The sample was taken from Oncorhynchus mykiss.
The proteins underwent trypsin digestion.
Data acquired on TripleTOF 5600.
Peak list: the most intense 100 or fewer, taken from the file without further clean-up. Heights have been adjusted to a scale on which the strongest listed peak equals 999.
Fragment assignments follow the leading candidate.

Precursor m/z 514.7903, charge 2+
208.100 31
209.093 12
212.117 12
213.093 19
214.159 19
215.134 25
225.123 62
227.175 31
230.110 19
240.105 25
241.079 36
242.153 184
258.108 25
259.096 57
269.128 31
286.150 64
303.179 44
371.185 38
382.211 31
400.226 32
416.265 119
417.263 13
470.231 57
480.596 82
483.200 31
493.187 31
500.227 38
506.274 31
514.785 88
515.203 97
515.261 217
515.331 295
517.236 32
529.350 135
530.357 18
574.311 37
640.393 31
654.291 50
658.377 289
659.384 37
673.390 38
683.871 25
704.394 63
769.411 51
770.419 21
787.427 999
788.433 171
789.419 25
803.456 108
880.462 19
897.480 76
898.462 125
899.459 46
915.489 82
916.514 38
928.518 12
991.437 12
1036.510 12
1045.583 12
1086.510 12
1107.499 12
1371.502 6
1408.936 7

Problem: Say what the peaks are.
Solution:
mz,ion
787.43,y_6
658.38,y_5
242.15,b_2
788.43,y_6 13C
529.35,y_4
898.46,y_7-NH3
416.27,y_3
915.49,y_7
897.48,y_7-H2O
286.15,y_2-NH3
225.12,b_2-NH3
769.41,y_6-H2O
899.46,y_7-NH3 13C
303.18,y_2
500.23,b_4
659.38,y_5 13C
483.20,b_4-NH3
227.18,IL internal
506.27,prec-NH3++
258.11,QE internal
770.42,y_6-H2O 13C
214.16,a_2
530.36,y_4 13C

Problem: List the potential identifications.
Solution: LQEEILQR [0.99]

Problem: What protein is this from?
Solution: IF rod domain-containing protein (LOC110527484, A0A8L0DN32), residues 206 to 213; number of other genes with the same peptide: 5.

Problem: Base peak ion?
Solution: The m/z 787.427 peak is y_6, meaning the last 6 residues (EEILQR), charge 1+.

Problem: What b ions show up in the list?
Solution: b2 and b4.

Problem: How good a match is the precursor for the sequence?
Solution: The deviation from the calculated m/z of 514.7904 is -0.2 ppm.